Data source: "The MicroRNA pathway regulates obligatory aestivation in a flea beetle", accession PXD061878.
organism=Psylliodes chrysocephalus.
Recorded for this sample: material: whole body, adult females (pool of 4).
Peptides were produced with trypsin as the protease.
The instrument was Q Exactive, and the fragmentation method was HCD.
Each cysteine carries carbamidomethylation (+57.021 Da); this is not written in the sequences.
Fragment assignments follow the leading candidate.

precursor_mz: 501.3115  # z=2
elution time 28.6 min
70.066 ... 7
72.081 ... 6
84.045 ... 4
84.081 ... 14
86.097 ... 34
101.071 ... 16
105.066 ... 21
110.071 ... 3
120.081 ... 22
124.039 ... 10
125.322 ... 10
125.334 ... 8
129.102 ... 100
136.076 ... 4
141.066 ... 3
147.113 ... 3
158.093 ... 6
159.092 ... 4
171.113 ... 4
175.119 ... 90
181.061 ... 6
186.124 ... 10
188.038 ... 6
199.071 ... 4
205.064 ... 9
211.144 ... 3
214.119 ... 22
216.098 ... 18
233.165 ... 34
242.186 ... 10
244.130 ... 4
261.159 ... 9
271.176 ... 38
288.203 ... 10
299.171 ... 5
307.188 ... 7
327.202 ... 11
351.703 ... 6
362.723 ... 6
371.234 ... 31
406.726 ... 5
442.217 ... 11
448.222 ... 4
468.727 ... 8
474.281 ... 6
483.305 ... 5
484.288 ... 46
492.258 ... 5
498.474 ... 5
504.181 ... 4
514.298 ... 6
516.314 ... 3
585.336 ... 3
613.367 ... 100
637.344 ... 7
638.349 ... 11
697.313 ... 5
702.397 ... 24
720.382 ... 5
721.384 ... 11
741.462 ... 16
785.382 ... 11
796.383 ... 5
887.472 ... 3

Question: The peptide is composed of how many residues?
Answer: Number of residues: 8.

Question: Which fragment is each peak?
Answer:
70.07: imm(P)
84.08: imm(K-NH3)
86.10: imm(L/I)
120.08: imm(F)
158.09: y1-NH3+
175.12: y1+
233.17: a2+
261.16: b2+
307.19: y5++
362.72: y6-NH3++
371.23: y6++
516.31: y4+
613.37: y5+
741.46: y6+

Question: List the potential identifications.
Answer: FLKPLIDR
Probability: 0.90

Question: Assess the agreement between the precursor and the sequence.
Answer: Taking 501.3108 as the calculated m/z, the error equals +1.5 ppm.

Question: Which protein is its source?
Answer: non-specific serine/threonine protein kinase (PSYICH_LOCUS4557, A0A9P0CR31), residues 3457 to 3464.